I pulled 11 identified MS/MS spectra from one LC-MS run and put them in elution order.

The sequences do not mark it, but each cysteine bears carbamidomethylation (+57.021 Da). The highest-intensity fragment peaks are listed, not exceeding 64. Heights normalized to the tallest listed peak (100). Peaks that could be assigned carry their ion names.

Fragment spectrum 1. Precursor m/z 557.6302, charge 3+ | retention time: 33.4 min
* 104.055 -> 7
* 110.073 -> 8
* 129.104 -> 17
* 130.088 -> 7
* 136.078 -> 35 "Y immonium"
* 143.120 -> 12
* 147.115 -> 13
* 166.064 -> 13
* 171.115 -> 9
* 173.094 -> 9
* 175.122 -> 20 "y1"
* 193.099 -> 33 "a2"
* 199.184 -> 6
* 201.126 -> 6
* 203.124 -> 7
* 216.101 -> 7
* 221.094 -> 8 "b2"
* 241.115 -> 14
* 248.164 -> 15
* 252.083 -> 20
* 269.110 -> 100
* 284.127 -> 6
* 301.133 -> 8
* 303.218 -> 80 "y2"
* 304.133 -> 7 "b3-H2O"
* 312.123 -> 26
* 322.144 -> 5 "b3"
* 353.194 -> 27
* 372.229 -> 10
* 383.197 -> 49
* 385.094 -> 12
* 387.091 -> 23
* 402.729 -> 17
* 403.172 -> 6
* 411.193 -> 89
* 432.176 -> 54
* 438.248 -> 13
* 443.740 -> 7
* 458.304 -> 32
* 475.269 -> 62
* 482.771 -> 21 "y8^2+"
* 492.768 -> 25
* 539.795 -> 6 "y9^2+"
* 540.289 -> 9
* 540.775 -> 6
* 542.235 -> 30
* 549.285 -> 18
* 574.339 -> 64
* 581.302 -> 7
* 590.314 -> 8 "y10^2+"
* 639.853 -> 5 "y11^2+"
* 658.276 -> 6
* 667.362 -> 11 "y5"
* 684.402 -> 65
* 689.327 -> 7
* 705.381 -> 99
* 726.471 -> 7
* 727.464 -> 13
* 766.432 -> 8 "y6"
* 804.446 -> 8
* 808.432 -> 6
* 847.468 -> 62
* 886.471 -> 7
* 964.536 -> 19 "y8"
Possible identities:
1. GYTAVTNPTVNSYKR | very strong, 99%
Molecular formula: C73H115N21O24; Monoisotopic mass: 1669.8424 Da; Share of listed intensity explained: 19%; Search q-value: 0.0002

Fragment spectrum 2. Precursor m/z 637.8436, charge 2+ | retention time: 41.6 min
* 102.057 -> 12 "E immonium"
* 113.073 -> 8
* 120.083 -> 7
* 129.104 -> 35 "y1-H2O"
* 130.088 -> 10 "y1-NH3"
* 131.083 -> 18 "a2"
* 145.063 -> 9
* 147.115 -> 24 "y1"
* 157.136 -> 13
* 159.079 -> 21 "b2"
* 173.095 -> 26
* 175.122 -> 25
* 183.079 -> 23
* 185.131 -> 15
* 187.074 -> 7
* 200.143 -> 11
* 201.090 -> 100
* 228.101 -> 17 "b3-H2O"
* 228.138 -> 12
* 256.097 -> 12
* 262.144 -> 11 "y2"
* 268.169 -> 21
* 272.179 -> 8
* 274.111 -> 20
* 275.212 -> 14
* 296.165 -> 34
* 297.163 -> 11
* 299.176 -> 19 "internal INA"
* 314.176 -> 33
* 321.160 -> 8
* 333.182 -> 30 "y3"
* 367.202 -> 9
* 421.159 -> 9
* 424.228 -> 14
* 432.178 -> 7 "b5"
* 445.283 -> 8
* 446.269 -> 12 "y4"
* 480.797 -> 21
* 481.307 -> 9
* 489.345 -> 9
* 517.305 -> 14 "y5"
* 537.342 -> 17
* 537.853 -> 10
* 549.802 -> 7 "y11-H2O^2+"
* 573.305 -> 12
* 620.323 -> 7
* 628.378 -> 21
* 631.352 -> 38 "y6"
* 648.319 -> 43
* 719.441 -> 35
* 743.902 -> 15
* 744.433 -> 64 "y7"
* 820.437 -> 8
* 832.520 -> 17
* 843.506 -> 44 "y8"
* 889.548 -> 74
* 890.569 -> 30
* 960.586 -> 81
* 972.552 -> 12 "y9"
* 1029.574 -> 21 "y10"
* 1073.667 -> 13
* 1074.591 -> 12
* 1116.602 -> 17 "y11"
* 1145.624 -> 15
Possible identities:
1. ASSGEVINAIADK | very strong, 99%
Molecular formula: C53H91N15O21; Monoisotopic mass: 1273.6514 Da; Share of listed intensity explained: 32%; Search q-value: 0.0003
Likely co-fragmented peptide: EAIAGLTETLKK, charge 2, m/z 637.38; its peaks: 201.090 [b2] | 275.212 [y2] | 314.176 [b3] | 489.345 [y4] | 719.441 [y6] | 832.520 [y7] | 889.548 [y8] | 960.586 [y9] | 1073.667 [y10]

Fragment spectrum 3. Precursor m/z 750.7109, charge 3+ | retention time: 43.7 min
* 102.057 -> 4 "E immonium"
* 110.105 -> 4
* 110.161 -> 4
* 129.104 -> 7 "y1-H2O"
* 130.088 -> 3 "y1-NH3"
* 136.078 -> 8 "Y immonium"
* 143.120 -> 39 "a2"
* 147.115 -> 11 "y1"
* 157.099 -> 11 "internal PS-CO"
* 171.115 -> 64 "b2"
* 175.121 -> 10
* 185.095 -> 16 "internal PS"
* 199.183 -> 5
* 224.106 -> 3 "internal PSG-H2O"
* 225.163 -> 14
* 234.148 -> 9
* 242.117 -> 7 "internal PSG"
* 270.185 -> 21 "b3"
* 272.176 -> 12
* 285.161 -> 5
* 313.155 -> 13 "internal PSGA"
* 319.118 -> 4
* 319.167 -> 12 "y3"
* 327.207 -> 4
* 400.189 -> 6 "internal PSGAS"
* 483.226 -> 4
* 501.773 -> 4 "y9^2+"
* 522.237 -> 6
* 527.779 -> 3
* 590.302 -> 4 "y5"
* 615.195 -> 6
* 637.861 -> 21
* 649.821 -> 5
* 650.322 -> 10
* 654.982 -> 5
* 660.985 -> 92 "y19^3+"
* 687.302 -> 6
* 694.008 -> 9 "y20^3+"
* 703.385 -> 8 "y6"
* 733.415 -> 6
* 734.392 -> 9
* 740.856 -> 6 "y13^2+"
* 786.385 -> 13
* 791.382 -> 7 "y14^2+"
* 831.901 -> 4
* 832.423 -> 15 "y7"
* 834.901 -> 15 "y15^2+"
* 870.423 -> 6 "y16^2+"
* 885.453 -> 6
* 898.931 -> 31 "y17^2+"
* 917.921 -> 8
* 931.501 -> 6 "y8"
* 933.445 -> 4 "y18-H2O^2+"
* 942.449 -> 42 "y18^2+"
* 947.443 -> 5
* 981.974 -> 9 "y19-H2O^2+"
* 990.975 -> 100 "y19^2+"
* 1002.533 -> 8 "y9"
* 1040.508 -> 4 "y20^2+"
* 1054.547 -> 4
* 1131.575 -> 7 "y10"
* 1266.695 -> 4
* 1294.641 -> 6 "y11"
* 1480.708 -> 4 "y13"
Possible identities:
1. GIVPSGASTGEYEAVELRDGDK | very strong, 99%
Molecular formula: C95H152N26O37; Monoisotopic mass: 2249.0812 Da; Share of listed intensity explained: 76%; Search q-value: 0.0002

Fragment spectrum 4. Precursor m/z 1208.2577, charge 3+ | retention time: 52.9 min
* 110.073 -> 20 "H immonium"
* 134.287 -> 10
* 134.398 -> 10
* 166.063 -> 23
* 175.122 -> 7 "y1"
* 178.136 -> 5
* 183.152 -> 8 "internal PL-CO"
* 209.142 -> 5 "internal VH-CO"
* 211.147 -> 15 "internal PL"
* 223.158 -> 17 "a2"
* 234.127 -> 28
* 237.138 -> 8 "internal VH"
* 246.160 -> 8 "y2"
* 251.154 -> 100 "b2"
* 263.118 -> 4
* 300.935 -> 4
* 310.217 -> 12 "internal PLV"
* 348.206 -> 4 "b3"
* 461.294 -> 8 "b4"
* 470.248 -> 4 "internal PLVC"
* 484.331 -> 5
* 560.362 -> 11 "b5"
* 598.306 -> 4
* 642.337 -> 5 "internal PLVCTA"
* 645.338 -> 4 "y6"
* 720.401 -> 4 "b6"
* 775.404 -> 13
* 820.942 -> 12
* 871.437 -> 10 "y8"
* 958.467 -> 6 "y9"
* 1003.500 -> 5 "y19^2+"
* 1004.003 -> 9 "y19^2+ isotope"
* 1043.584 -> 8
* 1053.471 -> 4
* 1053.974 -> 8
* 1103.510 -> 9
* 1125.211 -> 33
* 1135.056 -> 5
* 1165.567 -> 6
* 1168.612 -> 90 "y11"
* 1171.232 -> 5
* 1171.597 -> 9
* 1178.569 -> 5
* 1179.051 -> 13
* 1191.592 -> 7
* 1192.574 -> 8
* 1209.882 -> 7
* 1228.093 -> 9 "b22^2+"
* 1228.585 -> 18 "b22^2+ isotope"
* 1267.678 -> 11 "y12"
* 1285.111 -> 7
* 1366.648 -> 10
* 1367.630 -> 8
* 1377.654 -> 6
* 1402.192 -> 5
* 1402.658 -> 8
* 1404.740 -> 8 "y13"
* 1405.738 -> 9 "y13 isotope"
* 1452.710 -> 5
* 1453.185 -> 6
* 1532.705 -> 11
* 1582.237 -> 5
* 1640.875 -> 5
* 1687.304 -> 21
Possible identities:
1. LHPLVCTAYNADFDGDQMAVHVPLSPEAQAEAR | strong, 90%
Molecular formula: C157H240N44O51S2; Monoisotopic mass: 3621.6981 Da; Share of listed intensity explained: 55%; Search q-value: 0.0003

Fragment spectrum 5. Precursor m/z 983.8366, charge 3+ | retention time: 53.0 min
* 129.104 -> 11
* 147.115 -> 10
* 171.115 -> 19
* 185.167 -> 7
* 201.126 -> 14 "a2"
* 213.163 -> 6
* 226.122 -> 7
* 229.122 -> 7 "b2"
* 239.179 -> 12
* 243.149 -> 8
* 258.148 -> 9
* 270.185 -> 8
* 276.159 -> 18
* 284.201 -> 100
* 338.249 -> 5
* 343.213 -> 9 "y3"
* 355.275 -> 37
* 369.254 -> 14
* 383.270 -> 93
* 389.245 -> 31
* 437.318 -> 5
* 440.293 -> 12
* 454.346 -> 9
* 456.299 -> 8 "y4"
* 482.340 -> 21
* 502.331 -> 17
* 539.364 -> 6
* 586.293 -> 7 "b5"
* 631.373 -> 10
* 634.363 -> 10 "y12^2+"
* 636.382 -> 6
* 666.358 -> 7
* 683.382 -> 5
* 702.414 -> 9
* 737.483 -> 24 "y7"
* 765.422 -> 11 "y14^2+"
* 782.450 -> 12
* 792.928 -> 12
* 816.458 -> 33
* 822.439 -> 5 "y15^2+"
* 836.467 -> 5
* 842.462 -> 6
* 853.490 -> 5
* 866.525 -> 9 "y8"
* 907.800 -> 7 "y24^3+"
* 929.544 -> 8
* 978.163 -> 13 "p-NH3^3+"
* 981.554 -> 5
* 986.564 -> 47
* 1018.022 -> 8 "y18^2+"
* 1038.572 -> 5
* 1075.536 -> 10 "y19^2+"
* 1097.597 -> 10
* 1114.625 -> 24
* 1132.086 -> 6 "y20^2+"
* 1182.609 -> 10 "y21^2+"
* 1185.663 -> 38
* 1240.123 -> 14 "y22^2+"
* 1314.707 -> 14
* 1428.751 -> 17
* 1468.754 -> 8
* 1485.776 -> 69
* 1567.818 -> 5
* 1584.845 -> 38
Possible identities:
1. DINKDTIDYVENFDGSEKEPAILPAR | strong, 90%
Molecular formula: C129H201N33O46; Monoisotopic mass: 2948.4403 Da; Share of listed intensity explained: 17%; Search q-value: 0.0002

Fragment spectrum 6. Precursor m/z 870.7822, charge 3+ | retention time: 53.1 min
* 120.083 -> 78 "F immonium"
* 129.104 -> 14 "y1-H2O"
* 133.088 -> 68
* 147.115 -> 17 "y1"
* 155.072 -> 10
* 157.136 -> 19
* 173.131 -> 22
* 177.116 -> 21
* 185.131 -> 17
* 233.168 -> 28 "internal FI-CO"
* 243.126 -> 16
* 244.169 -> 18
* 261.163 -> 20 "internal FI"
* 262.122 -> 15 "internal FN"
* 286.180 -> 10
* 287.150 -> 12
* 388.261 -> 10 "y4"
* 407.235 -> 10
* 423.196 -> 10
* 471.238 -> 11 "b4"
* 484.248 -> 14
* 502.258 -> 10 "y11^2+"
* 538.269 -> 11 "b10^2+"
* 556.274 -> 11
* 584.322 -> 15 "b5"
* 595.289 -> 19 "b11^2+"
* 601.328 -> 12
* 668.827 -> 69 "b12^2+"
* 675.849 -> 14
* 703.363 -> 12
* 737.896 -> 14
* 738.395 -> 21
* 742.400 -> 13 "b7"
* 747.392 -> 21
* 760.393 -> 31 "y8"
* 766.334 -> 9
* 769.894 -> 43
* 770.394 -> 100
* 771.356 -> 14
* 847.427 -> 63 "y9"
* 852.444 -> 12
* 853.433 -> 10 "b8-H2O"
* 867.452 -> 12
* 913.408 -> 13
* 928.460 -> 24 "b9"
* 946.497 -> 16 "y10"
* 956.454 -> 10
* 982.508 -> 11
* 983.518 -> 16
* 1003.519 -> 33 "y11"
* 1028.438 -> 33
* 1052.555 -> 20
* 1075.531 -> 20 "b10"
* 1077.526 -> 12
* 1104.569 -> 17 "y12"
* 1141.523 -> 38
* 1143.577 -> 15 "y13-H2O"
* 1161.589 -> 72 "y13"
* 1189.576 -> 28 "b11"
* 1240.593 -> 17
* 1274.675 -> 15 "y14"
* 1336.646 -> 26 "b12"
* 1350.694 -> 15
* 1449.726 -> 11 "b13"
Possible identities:
1. RNAELSAEGFNFIGTGVSGGEEGALK | strong, 90%
Molecular formula: C112H176N32O40; Monoisotopic mass: 2609.2722 Da; Share of listed intensity explained: 49%; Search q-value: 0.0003
Likely co-fragmented peptide: AITSEVLDFDEVM[Oxidation]EK, charge 2, m/z 871.42; its peaks: 185.131 [b2] | 286.180 [b3] | 423.196 [y3] | 601.328 [b6] | 766.334 [y6] | 913.408 [y7] | 1028.438 [y8] | 1141.523 [y9] | 1240.593 [y10]

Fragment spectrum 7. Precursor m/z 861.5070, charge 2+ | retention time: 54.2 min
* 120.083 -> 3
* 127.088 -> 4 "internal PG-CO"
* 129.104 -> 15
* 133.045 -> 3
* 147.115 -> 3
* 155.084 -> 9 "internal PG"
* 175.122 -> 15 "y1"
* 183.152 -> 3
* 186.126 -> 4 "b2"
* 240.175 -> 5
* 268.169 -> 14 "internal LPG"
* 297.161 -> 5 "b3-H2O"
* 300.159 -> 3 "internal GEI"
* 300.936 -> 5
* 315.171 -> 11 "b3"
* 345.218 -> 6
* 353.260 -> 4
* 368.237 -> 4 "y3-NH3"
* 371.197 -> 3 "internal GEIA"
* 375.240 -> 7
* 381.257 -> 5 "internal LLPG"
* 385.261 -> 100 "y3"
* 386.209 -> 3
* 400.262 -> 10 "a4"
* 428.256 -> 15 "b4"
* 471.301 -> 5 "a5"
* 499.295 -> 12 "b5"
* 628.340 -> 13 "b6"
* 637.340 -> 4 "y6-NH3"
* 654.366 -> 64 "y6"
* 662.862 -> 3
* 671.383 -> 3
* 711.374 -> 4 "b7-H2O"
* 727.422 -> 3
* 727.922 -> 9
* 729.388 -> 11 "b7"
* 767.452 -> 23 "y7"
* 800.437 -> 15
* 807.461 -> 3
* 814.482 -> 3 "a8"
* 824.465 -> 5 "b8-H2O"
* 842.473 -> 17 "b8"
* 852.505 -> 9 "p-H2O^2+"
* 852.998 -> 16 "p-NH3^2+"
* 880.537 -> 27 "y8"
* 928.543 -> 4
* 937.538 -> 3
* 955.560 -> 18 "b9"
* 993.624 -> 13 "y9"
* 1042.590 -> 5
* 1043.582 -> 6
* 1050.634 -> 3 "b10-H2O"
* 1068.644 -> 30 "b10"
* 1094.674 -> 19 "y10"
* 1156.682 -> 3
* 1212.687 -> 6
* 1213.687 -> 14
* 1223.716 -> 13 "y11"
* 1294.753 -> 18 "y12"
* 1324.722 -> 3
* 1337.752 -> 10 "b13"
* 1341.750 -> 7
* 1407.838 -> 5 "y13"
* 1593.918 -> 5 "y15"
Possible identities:
1. KGEIAETILLPGDPLR | very strong, 99%
Molecular formula: C77H132N20O24; Monoisotopic mass: 1720.9723 Da; Share of listed intensity explained: 79%; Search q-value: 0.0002

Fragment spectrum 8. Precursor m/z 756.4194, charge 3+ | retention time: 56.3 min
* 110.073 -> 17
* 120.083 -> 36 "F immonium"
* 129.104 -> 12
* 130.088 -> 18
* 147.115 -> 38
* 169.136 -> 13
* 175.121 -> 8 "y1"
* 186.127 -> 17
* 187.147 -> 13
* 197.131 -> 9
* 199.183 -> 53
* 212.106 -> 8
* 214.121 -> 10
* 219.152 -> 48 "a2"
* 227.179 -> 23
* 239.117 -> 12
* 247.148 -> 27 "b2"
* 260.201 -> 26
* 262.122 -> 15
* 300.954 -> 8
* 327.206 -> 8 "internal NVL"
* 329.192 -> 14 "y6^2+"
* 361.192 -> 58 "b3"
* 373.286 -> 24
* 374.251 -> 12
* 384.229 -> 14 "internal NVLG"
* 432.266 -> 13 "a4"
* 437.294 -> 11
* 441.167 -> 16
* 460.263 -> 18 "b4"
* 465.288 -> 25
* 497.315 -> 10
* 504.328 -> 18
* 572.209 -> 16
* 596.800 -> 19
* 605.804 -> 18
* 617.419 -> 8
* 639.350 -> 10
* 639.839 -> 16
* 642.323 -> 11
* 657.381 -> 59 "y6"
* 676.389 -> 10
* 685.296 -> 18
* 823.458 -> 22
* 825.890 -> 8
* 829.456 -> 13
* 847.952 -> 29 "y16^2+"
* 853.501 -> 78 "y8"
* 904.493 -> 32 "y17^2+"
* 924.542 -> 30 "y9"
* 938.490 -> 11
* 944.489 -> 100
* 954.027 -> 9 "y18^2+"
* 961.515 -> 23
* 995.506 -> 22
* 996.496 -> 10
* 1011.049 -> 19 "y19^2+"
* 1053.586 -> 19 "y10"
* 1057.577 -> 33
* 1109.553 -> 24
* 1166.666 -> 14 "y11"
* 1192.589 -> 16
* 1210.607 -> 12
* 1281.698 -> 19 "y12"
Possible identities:
1. VFNVLGENIDLEAPVPADAKR | very strong, 99%
Molecular formula: C101H163N27O32; Monoisotopic mass: 2266.1957 Da; Share of listed intensity explained: 40%; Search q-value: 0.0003

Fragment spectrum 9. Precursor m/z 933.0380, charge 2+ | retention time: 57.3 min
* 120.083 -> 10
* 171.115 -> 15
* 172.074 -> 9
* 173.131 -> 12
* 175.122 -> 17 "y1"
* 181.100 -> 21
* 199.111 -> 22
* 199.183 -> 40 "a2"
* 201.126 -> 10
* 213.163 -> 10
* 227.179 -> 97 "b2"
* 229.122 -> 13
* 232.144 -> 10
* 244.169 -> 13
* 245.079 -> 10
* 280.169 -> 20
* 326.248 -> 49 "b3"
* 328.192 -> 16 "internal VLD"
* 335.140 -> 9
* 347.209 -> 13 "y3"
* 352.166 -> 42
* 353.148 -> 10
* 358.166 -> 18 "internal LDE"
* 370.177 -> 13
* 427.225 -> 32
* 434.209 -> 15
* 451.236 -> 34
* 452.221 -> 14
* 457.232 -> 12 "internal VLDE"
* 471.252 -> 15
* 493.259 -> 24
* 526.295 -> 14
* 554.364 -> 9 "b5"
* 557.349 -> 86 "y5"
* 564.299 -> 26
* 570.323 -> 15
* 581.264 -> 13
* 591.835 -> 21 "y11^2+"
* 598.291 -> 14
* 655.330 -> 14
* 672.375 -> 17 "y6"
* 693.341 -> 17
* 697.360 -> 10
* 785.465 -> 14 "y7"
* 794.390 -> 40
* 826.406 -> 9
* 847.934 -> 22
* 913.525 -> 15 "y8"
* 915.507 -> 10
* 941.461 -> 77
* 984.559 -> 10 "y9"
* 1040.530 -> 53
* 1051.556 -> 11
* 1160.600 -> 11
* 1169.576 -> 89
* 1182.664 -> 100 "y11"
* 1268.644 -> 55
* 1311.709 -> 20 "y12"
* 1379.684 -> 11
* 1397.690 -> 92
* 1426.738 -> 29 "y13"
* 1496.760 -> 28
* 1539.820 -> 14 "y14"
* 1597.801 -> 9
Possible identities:
1. LLVLDEPTAQLDPIATR | very strong, 99%
Molecular formula: C83H141N21O27; Monoisotopic mass: 1864.0306 Da; Share of listed intensity explained: 37%; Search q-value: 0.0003
Likely co-fragmented peptide: GNPTVEVEVFTEAGGFGR, charge 2, m/z 933.47; its peaks: 172.074 [b2] | 232.144 [y2] | 370.177 [b4] | 493.259 [y5] | 564.299 [y6] | 598.291 [b6] | 693.341 [y7] | 697.360 [b7] | 794.390 [y8] | 826.406 [b8] | 941.461 [y9] | 1040.530 [y10] | 1169.576 [y11] | 1268.644 [y12] | 1397.690 [y13] | 1496.760 [y14] | 1597.801 [y15]

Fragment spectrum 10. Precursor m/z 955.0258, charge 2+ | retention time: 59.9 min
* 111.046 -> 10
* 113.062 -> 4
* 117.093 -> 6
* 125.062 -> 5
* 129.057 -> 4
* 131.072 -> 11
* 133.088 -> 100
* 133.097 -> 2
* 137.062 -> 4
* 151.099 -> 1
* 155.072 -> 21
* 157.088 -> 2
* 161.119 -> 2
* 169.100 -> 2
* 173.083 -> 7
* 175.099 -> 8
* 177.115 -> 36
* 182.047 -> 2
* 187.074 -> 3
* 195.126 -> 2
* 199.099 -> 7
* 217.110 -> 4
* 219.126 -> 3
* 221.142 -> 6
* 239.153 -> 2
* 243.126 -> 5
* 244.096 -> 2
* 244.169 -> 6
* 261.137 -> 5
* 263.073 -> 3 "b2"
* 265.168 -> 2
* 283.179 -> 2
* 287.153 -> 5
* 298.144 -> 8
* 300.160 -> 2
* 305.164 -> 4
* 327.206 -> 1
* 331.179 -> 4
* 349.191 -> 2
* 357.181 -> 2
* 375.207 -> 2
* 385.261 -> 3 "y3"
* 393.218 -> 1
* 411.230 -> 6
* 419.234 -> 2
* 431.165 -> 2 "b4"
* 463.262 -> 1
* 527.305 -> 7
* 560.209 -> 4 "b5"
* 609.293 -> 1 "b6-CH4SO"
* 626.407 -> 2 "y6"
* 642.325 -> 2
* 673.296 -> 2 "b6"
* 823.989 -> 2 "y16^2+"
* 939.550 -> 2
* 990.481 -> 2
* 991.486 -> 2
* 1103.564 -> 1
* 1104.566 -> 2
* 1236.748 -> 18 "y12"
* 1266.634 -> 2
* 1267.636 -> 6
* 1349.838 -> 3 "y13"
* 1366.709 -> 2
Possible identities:
1. DM[Oxidation]PAELPGELTIGAIPIR | strong, 90%
Molecular formula: C84H141N21O27S; Monoisotopic mass: 1908.0026 Da; Share of listed intensity explained: 10%; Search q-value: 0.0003
Likely co-fragmented peptide: GEIDQVYLNFSDPWPK, charge 2, m/z 954.47; its peaks: 187.074 [b2] | 244.169 [y2] | 300.160 [b3] | 527.305 [y4] | 990.481 [y8] | 1103.564 [y9] | 1266.634 [y10]

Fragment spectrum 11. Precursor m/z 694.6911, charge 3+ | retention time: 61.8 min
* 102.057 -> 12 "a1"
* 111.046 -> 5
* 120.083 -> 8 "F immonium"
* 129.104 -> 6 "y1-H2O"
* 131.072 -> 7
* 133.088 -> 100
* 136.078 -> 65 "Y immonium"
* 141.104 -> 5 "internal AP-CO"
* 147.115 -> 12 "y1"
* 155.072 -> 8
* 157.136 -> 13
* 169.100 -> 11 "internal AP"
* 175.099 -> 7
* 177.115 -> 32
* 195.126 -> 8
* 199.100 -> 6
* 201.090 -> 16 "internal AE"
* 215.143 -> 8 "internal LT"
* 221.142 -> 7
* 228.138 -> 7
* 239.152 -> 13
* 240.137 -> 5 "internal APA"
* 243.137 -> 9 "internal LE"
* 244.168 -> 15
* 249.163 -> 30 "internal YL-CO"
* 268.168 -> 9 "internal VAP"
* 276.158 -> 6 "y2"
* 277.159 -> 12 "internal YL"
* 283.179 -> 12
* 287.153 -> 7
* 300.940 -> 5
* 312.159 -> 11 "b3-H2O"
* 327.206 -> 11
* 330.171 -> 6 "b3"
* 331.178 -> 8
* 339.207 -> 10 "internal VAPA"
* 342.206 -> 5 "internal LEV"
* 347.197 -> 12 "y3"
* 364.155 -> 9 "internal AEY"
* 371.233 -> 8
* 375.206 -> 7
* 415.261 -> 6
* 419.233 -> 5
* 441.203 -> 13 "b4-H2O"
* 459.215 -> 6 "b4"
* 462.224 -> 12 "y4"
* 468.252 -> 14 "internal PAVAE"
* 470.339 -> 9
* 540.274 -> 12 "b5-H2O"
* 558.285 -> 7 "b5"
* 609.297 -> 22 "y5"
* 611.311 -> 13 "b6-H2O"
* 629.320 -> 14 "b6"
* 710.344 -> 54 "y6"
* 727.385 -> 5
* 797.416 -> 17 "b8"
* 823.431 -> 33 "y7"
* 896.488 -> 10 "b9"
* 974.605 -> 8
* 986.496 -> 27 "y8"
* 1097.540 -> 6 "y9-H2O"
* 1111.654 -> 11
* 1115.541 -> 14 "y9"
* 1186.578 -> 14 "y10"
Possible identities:
1. ESLEVAPAVAEYLTFDAEK | very strong, 99%
Molecular formula: C94H144N20O33; Monoisotopic mass: 2081.0205 Da; Share of listed intensity explained: 63%; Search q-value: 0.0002

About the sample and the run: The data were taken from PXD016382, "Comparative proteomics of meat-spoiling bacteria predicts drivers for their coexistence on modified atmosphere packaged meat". Sample conditions: material: bacterial cells; medium: meat simulation medium; time: exponential growth phase. For digestion, trypsin was used. Run on Q Exactive HF-X, fragmented with HCD.